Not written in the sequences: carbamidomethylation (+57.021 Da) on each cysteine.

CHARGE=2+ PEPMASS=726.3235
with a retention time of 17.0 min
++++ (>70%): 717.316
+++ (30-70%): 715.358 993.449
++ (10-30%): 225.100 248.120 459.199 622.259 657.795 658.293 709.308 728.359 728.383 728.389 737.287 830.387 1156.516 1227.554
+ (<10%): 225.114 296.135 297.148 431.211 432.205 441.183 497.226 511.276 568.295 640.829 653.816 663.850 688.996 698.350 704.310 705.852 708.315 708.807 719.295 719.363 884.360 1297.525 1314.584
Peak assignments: 511.276 -> y4; 568.295 -> y5 +G; 715.358 -> y6 +F; 830.387 -> y7 +D; 993.449 -> y8 +Y; 497.226 -> y8++; 1156.516 -> y9 +Y; 1227.554 -> y10 +A; 1314.584 -> y11 +S; 657.795 -> y11++; 225.100 -> b2 +HS; 296.135 -> b3 +A; 459.199 -> b4 +Y; 622.259 -> b5 +Y; 737.287 -> b6 +D; 884.360 -> b7 +F; 441.183 -> b4-H2O; 717.316 -> p-H2O++
Sequences that fit:
* HSAYYDFGAQHR (prob. 99%)
PTMs: none
Formula: C65H86N20O19
Theoretical neutral mass: 1450.6378 Da
Precursor error: -3.7 ppm
Observed mass: 1450.632 Da

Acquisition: Sample source (organism): Flavobacterium sp. F52. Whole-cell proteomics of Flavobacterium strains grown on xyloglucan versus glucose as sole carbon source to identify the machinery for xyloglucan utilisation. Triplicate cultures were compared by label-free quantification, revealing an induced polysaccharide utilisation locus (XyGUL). Sample conditions: material: whole cells; medium: minimal A medium with glucose. The digesting enzyme was trypsin. Acquisition instrument: Orbitrap Fusion.